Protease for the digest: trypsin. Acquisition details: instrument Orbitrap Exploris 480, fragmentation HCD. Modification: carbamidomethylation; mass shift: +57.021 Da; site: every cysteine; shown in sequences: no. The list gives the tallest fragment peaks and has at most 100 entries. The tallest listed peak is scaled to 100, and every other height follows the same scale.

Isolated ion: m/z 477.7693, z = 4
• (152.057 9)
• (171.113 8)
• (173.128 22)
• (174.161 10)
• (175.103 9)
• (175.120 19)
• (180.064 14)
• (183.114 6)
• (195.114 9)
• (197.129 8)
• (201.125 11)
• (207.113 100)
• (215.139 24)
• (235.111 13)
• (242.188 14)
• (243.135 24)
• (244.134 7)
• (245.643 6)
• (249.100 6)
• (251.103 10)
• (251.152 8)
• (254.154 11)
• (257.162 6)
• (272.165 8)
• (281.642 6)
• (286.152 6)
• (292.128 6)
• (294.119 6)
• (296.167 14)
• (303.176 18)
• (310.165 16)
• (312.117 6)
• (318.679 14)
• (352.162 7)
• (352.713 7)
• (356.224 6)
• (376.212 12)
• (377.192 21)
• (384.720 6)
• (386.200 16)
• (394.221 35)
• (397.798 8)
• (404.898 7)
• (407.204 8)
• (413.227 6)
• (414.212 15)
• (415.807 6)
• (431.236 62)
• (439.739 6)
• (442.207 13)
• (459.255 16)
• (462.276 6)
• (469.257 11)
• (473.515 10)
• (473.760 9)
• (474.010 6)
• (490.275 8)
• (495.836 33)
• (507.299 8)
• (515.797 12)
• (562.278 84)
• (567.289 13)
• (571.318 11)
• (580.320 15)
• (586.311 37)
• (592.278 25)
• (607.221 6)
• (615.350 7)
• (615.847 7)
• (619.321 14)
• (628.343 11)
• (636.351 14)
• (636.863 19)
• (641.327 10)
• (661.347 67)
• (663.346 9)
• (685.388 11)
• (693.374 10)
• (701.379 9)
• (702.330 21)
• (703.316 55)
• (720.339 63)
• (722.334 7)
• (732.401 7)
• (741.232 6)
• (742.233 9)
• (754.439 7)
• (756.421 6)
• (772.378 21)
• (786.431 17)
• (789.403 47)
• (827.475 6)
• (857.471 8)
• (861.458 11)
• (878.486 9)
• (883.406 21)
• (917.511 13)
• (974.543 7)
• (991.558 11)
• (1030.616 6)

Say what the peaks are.
ion	m/z
y1+	175.12
y2+	303.18
y3+	431.24
y4+	562.28
y4++	281.64
y5+	661.35
y6+	789.40
y7+	917.51
y7++	459.26
y8++	515.80
y9++	580.32
y10++	636.86
y11++	701.38
b2+	257.16
b3+	394.22
b4+	507.30
b4++	254.15
b5+	636.35
b5++	318.68
b7+	878.49
b7++	439.74
b8+	991.56
y2-NH3+	286.15
y3-H2O+	413.23
y3-NH3+	414.21
y6-NH3+	772.38
y9-H2O++	571.32
y10-NH3++	628.34
b3-H2O+	376.21
b3-NH3+	377.19
b4-NH3+	490.28
b4-NH3++	245.64
b5-NH3+	619.32
b5-NH3++	310.17
b6-NH3+	732.40
b7-NH3+	861.46
b8-NH3+	974.54
b10-H2O++	615.35
b10-NH3++	615.85
parent-NH3++++	473.52
int(LE-CO)	215.14
int(LK)	242.19
int(LE)	243.14
int(HL)	251.15

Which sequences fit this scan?
KQHLEIELKQVMQQR
Match confidence: very strong, 99%

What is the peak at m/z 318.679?
m/z 318.679 is identified as b5++, representing the first 5 residues (KQHLE), charge 2+.